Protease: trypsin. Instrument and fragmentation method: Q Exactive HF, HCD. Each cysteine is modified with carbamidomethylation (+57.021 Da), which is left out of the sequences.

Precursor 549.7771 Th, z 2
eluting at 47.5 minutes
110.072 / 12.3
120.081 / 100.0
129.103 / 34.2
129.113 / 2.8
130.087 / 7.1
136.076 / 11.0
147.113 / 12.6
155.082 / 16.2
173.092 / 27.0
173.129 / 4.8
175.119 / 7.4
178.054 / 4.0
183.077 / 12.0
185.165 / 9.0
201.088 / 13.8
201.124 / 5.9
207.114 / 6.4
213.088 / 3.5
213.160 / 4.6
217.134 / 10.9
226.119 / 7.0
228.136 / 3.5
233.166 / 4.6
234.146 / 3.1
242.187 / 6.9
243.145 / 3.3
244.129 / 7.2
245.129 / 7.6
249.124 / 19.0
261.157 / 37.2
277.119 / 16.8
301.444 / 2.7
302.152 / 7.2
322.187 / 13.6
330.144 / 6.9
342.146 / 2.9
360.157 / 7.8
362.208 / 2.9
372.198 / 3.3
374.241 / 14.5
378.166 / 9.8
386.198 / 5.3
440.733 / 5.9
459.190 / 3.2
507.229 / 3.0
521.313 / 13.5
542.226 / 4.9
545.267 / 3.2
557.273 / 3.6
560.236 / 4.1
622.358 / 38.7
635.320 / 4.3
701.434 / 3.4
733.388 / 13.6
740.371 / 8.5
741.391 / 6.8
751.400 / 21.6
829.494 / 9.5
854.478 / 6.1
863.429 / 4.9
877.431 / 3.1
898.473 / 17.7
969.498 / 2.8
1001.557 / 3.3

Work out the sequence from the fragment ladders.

The precursor is at m/z 549.7771, its charge is 2+, and its neutral mass is 1097.540 Da.

Reading the y ions from the C-terminus, with water plus a proton (19.018) as the start:
y1 147.113: +128.095 = K
y2 261.157: +114.044 = N
y3 374.241: +113.084 = L/I
y4 521.313: +147.072 = F
y5 622.358: +101.045 = T
y6 751.400: +129.042 = E
y7 898.473: +147.073 = F
y8 969.498: +71.025 = A
Final y -> MH+: 129.05 = E

Spectrum assigned to EAFETFINK (calc. 1097.539 Da). The masses do not tell L from I, so that choice is not read from the ladders.

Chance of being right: 99%
Fragment assignments: 120.081 = immonium F, 622.358 = y(5)+, 261.157 = y(2)+, 129.103 = y(1)-H2O+, 173.092 = a(2)+, 751.400 = y(6)+, 249.124 = int. TF, 898.473 = y(7)+, 277.119 = int. FE, 374.241 = y(3)+, 201.088 = b(2)+, 733.388 = y(6)-H2O+, 521.313 = y(4)+, 147.113 = y(1)+, 183.077 = b(2)-H2O+, 378.166 = int. FET, 360.157 = int. FET-H2O, 244.129 = y(2)-NH3+, 130.087 = y(1)-NH3+, 330.144 = b(3)-H2O+, 440.733 = y(7)-H2O++, 560.236 = b(5)-H2O+, 228.136 = int. IN, 243.145 = y(2)-H2O+, 459.190 = b(4)-H2O+, 362.208 = int. TFI, 969.498 = y(8)+